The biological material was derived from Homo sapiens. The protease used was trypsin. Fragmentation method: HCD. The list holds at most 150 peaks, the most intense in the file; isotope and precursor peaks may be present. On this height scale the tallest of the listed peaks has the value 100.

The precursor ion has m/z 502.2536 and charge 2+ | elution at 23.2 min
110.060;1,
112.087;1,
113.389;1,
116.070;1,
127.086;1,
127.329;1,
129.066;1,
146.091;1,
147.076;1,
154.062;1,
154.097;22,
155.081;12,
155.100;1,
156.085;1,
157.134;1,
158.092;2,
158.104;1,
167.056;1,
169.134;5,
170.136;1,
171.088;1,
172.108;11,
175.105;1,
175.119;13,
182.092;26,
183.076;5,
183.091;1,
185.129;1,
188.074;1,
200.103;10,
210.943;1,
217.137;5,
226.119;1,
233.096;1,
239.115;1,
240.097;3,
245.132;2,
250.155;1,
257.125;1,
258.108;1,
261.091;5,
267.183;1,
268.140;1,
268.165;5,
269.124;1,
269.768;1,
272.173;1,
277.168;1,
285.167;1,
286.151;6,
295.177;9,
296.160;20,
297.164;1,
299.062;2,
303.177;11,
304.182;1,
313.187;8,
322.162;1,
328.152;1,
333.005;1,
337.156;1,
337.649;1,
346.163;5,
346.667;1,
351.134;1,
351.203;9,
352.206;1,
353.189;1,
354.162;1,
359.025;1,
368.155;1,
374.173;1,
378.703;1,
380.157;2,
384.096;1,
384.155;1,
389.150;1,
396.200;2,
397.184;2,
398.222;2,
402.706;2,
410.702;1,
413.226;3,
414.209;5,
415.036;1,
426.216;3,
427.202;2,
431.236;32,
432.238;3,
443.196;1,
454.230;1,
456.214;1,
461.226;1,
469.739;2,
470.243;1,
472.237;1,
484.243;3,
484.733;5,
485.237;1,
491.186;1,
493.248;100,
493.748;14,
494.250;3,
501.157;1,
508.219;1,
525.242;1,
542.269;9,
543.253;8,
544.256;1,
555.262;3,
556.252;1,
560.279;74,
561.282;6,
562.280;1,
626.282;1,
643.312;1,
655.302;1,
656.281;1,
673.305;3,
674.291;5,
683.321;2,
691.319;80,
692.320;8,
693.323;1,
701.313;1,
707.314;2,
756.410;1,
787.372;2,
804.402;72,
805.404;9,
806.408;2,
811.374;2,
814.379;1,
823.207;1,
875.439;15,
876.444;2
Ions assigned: 175.119: y1; 303.177: y2; 431.236: y3; 560.279: y4; 691.319: y5; 346.163: y5²⁺; 804.402: y6; 402.706: y6²⁺; 875.439: y7; 200.103: b2; 313.187: b3; 158.092: y1-NH3; 285.167: y2-H2O; 286.151: y2-NH3; 413.226: y3-H2O; 414.209: y3-NH3; 542.269: y4-H2O; 543.253: y4-NH3; 673.305: y5-H2O; 674.291: y5-NH3; 337.156: y5-H2O²⁺; 337.649: y5-NH3²⁺; 787.372: y6-NH3; 182.092: b2-H2O; 183.076: b2-NH3; 295.177: b3-H2O; 296.160: b3-NH3; 426.216: b4-H2O; 427.202: b4-NH3; 555.262: b5-H2O; 683.321: b6-H2O; 811.374: b7-H2O; 172.108: a2; 493.248: precursor-H2O²⁺; 157.134: int. AL-CO; 185.129: int. AL; 217.137: int. LM-CO; 233.096: int. ME-CO; 240.097: int. EQ-H2O; 245.132: int. LM; 257.125: int. QQ; 258.108: int. EQ; 261.091: int. ME; 374.173: int. LME; 389.150: int. MEQ; 112.087: Imm-R-NH3; 297.164: b3-NH3 iso1; 304.182: y2 iso1; 346.667: y5²⁺ iso1; 432.238: y3 iso1; 493.748: precursor-H2O²⁺ iso1; 494.250: precursor-H2O²⁺ iso2; 544.256: y4-NH3 iso1; 561.282: y4 iso1; 692.320: y5 iso1; 693.323: y5 iso2; 805.404: y6 iso1; 806.408: y6 iso2; 876.444: y7 iso1
Candidate peptides:
  QALMEQQR (firm, 99%)
Modified residues: none | Monoisotopic mass: 1002.4917 Da | Precursor error: +1.0 ppm | Share of listed intensity explained: 85% | Cleavages seen: 7 of 7 | Protein match: Leucine-rich repeat-containing protein 27 (LRRC27, Q9C0I9) | Species: Homo sapiens | Precursor neutral mass: 1002.493 Da | Order not fixed by the main ion series: none